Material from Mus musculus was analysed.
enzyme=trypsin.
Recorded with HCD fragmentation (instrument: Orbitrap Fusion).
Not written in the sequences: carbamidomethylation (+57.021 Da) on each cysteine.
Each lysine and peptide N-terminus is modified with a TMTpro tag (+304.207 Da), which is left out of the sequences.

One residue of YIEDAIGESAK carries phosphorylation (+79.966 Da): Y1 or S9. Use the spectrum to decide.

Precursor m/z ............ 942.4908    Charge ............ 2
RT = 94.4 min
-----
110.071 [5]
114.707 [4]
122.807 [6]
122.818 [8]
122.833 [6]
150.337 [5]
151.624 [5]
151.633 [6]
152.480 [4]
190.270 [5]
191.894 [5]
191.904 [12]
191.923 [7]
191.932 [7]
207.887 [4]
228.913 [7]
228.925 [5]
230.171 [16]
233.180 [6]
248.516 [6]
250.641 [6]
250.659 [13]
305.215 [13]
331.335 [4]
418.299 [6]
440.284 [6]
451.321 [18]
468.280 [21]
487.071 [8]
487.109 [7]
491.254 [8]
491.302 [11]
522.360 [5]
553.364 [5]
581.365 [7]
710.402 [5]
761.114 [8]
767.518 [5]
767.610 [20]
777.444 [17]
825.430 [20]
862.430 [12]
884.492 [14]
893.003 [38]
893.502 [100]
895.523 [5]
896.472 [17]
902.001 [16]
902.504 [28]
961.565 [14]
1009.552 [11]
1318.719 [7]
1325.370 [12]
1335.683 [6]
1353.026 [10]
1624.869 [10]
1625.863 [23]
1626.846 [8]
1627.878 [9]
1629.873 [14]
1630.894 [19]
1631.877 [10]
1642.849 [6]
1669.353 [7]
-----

Site assignment: S9 (YIEDAIGES[+79.9663]AK). The fragment evidence, b1 at 468.280, b4 at 825.430 and b5 at 896.472, agrees with S9 but not with Y1.

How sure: 0.99
Assignments:
* 893.502 = p-98^2+
* 468.280 = b1
* 825.430 = b4
* 451.321 = y1
* 777.444 = y5-98
* 896.472 = b5
* 961.565 = y7-98
* 305.215 = cleaved tag
* 1009.552 = b6
* 581.365 = b2
* 1318.719 = y10-98
* 440.284 = a1
* 1335.683 = b10-98
* 553.364 = a2
* 710.402 = b3
* 522.360 = y2